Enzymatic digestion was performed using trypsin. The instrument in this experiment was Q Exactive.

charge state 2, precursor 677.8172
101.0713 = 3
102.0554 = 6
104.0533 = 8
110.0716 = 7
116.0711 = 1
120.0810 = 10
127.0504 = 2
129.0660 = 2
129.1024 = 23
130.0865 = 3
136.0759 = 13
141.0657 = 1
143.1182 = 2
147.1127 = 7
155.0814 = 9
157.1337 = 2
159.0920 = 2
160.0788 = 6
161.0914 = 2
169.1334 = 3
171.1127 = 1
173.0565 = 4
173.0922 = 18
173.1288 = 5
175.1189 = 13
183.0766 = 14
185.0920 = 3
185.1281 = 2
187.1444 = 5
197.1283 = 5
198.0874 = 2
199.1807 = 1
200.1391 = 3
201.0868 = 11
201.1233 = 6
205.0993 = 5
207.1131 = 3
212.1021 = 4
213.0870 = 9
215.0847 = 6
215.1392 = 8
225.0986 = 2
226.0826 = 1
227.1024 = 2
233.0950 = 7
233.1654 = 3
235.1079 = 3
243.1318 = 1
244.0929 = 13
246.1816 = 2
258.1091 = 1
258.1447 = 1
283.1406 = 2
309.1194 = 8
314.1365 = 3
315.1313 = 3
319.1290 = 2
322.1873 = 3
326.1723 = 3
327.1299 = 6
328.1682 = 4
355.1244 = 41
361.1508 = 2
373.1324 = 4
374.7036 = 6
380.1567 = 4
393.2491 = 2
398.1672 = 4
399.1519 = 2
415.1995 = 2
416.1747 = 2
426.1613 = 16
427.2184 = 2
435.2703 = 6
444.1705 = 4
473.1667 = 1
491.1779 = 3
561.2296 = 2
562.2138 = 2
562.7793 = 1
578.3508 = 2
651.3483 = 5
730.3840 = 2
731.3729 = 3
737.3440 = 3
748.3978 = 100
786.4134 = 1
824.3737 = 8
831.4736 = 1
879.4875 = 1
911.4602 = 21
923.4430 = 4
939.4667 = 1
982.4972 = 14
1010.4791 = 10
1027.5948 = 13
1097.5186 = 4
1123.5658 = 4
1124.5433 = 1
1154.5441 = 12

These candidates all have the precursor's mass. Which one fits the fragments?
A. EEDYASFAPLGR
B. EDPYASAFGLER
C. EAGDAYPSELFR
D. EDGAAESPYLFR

Chosen: C (EAGDAYPSELFR). The counts of b and y ions that match are 1 for A, 1 for B, 14 for C and 7 for D.

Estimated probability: 0.99
Fragment annotation:
175.1189 → y1+ +R
322.1873 → y2+ +F
435.2703 → y3+ +L
651.3483 → y5+ +SE
748.3978 → y6+ +P
374.7036 → y6++
911.4602 → y7+ +Y
982.4972 → y8+ +A
1097.5186 → y9+ +D
1154.5441 → y10+ +G
201.0868 → b2+ +EA
258.1091 → b3+ +G
373.1324 → b4+ +D
444.1705 → b5+ +A
730.3840 → y6-H2O+
731.3729 → y6-NH3+
183.0766 → b2-H2O+
355.1244 → b4-H2O+
426.1613 → b5-H2O+
102.0554 → a1+
173.0922 → a2+
416.1747 → a5+
101.0713 → int(AG-CO)
129.0660 → int(AG)
173.0565 → int(GD)
185.0920 → int(PS)
207.1131 → int(AY-CO)
215.1392 → int(EL-CO)
235.1079 → int(AY)
243.1318 → int(EL)
244.0929 → int(AGD)
314.1365 → int(PSE)
315.1313 → int(AGDA)
427.2184 → int(PSEL)
120.0810 → immonium F
136.0759 → immonium Y
Another precursor seems to contribute: MTISVSNDDFVK/2 at m/z 678.33, with y1+ 147.1127, b2+ 233.0950, y2+ 246.1816, y3+ 393.2491, y6+ 737.3440, y7+ 824.3737, y8+ 923.4430, y9+ 1010.4791, y10+ 1123.5658